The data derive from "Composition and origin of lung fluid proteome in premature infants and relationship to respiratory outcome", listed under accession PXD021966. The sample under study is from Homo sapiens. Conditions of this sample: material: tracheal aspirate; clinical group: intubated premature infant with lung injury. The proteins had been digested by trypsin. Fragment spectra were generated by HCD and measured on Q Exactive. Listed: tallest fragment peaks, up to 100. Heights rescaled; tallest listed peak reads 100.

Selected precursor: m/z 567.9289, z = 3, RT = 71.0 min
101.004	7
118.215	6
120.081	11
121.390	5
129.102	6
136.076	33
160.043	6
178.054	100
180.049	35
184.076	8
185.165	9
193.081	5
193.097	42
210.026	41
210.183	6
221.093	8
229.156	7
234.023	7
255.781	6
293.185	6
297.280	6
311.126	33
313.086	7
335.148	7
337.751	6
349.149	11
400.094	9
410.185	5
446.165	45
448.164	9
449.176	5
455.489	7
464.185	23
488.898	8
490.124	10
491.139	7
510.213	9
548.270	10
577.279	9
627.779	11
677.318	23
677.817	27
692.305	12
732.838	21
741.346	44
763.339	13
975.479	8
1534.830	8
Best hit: unassigned
Observed mass: 1700.765 Da